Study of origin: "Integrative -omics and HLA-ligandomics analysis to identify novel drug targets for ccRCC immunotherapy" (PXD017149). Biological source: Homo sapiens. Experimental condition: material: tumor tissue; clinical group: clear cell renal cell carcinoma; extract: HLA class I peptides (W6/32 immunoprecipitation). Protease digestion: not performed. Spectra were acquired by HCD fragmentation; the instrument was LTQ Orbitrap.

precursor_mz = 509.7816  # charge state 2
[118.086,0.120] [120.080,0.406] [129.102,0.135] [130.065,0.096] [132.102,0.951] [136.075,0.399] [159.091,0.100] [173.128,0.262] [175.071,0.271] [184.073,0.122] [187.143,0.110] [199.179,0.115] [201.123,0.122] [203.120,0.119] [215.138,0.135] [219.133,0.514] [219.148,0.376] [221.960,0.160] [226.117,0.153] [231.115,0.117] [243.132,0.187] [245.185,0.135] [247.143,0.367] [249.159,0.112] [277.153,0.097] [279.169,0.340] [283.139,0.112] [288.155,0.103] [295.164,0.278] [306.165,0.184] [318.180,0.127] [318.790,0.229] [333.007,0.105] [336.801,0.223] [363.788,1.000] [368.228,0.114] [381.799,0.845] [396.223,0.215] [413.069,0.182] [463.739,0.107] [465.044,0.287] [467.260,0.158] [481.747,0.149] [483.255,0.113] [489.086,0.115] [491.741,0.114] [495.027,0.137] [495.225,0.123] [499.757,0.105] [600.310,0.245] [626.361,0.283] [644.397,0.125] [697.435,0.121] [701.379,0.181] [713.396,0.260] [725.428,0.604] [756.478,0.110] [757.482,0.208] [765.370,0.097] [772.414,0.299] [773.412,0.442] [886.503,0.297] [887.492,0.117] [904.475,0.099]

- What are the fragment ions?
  {"132.102": "y1", "219.133": "y2", "306.165": "y3", "701.379": "y7", "772.414": "y8", "247.143": "b2", "318.180": "b3", "600.310": "b6", "713.396": "b7", "201.123": "y2-H2O", "288.155": "y3-H2O", "219.148": "a2", "283.139": "int(PQG)", "396.223": "int(VAPQ)", "483.255": "int(PQGIS)", "120.080": "imm(F)"}

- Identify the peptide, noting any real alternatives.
  FVAPQGISSI
Confidence: very strong
Not ruled out: none

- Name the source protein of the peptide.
  Renalase (RNLS, Q5VYX0), residues 105 to 114.

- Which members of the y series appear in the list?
  y1, y2, y3, y7 and y8.

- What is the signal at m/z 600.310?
  m/z 600.310 is assigned as b6, that is, the first 6 residues (FVAPQG), charge 1+.

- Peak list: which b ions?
  b2, b3, b6 and b7.